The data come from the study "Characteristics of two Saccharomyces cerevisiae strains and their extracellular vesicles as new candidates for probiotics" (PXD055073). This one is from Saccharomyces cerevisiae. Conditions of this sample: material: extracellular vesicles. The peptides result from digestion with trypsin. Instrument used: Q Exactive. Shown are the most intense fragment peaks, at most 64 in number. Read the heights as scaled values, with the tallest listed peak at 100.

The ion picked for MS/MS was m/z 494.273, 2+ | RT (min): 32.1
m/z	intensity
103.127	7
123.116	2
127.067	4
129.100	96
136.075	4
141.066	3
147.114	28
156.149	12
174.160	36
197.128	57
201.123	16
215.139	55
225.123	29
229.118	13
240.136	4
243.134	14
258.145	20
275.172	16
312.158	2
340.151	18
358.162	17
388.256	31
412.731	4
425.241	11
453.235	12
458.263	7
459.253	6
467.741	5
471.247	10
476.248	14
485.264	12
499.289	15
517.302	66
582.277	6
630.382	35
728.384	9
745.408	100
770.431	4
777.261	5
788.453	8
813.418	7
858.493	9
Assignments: 147.11 -> y1, 201.12 -> int(LD-28), 215.14 -> a2, 225.12 -> b2-18, 229.12 -> int(LD), 243.13 -> b2, 258.15 -> y2-17, 275.17 -> y2, 340.15 -> b3-18, 358.16 -> b3, 388.26 -> y3, 453.24 -> b4-18, 471.25 -> b4, 485.26 -> precursor-18^2, 499.29 -> y4-18, 517.30 -> y4, 582.28 -> b5-18, 630.38 -> y5, 728.38 -> y6-17, 745.41 -> y6, 858.49 -> y7
Candidates:
1. ELDLELQK: 0.99
Modifications: none
Elemental formula: C43H74N10O16
Monoisotopic mass: 986.5284 Da
Matched intensity: 64%
Backbone bonds with an ion: 7 of 7
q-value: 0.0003
Source protein: Diphosphomevalonate decarboxylase (MVD1, P32377)
Organism: Saccharomyces cerevisiae
Observed mass: 986.531 Da
Order not shown by the fragments: none